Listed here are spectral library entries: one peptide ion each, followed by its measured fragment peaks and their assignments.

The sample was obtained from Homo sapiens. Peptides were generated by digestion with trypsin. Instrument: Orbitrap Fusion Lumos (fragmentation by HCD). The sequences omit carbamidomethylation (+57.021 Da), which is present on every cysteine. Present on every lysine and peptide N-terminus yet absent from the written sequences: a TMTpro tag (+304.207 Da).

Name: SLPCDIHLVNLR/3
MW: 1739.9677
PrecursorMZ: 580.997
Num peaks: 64
110.072 432 Imm-H
115.087 32
120.081 71
166.061 50
175.119 164 y1
178.404 32
178.410 158
223.155 108 internal-IH-CO
230.096 37 internal-PC-CO
230.170 29
234.124 42
251.150 204 internal-IH
258.091 36 internal-PC
271.177 33 y2-NH3
282.109 117
288.203 41 y2
305.215 30 tag ion
323.225 28
327.203 37 internal-LVN
364.235 37 internal-IHL
373.118 274 internal-PCD
376.233 579 y6++
385.220 49 y3-NH3
392.247 249 b1
402.246 130 y3
432.775 98 y7++
435.274 36
451.321 50
458.207 33
477.336 93 a2
486.202 46 internal-LPCD
487.321 87 b2-H2O
501.315 593 y4
504.329 45
505.332 907 b2
550.299 49
564.296 194 b7++
570.304 38 y9++
588.379 35
614.399 999 y5
618.830 238 y10++
620.839 64 b8++
623.261 36 internal-PCDIH
652.408 42
671.406 33
675.372 38 y11++
734.429 54 y6-NH3
736.345 31 internal-PCDIHL
751.458 772 y6
761.441 32
762.416 56 b4
790.426 43
793.433 28
793.933 33
864.541 209 y7
876.440 42
877.442 968 b5
962.532 54 a6
979.568 178 y8
990.525 368 b6
1139.599 158 y9
1219.627 33 y10-NH3
1236.651 527 y10
1349.734 40 y11
Est. probability: 99%

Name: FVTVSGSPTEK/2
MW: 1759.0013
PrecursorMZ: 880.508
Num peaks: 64
110.071 30
156.077 121
178.407 999
178.413 101
178.416 42
230.170 118
232.177 22
233.180 31
235.119 117
253.129 231
305.214 100 tag ion
388.288 24
424.288 61 a1
451.321 181 y1
452.283 253 b1
468.278 27
490.295 30
523.358 38 a2
528.188 23
542.312 19
551.352 196 b2
580.363 65 y2
589.363 109
624.405 19 a3
634.388 34 b3-H2O
652.400 168 b3
681.410 19 y3
702.448 69
733.457 59 b4-H2O
751.468 152 b4
778.463 330 y4
801.515 31
838.501 84 b5
865.497 83 y5
871.504 54 p-H2O++
895.520 59 b6
916.541 37
917.546 38
922.517 106 y6
954.558 30 a7
964.546 27 b7-H2O
982.553 177 b7
991.538 38 y7-H2O
1009.548 243 y7
1082.532 22
1100.629 23
1108.616 86 y8
1119.642 22
1191.653 20 y9-H2O
1209.664 142 y9
1308.733 79 y10
1309.700 57 b10
1352.658 17
1455.799 41
1507.780 73
1527.833 20
1530.842 42
1582.845 23
1585.867 22
1586.864 28
1597.879 68
1598.873 185
1602.880 167
1604.882 194
Est. probability: 99%

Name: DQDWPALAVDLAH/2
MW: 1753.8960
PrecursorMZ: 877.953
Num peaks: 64
110.071 325 Imm-H
136.076 38
156.077 999 y1
159.092 78 Imm-W
169.097 97 internal-PA
175.119 68
178.408 999
209.103 77 y2-H2O
227.114 405 y2
230.170 55
244.093 63 internal-QD
282.181 105 internal-PAL
286.140 52 internal-AVD
305.214 38 tag ion
340.198 120 y3
353.219 93 internal-PALA
399.224 58 internal-LAVD
411.209 39
420.242 200 b1
425.207 72
451.321 62
455.225 125 y4
473.734 176
498.285 45
509.252 234
548.300 63 b2
554.293 72 y5
565.794 157
567.314 136 internal-PALAVD
590.845 38
601.312 104
625.329 66 y6
663.327 718 b3
670.367 50
680.397 37
817.401 36
821.411 171 a4
845.979 44
849.406 994 b4
906.504 95 y9
930.463 38
931.465 45
946.458 53 b5
972.553 52
985.522 63
1017.495 500 b6
1060.566 55
1092.581 89 y10
1098.485 39
1099.487 77
1102.583 80 a7
1130.579 265 b7
1201.616 222 b8
1232.615 80
1300.684 89 b9
1335.696 79
1380.783 73
1415.711 297 b10
1528.795 110 b11
1576.749 41
1593.777 125
1594.770 173
1597.786 120
1599.807 218
Est. probability: 99%

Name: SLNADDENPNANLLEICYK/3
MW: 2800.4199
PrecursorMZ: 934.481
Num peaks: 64
110.071 114
178.405 999
178.412 663
212.103 219 internal-NP
230.170 114
243.134 66 internal-LE
283.140 121 internal-PNA
305.214 139 tag ion
323.225 169
352.161 66
380.156 77
392.246 83 b1
397.183 215 internal-NPNA
451.320 553 y1
505.331 69 b2
510.267 169 internal-PNANL
569.338 100
580.363 259
583.336 113
611.847 93
614.383 361 y2
616.398 166
619.373 152 b3
631.306 65
651.436 61
661.381 98
679.314 95
690.410 128 b4
691.397 79
709.405 348
715.335 67
723.345 228
729.483 153
772.354 79
774.414 594 y3
781.412 202
800.520 77
805.437 188 b5
822.489 270
828.398 73
836.907 238
837.409 277
841.443 72
884.456 89
887.498 355 y4
890.460 97
920.464 276 b6
939.482 80
969.557 128
998.530 60 y5-H2O
1007.546 86
1016.540 306 y5
1028.605 158
1049.508 307 b7
1129.624 216 y6
1135.553 86 a8
1145.541 101 b8-H2O
1146.524 146 b8-NH3
1163.549 902 b8
1242.707 78 y7
1296.701 141
1374.646 70 b10
1445.681 78 b11
1821.607 85
Est. probability: 99%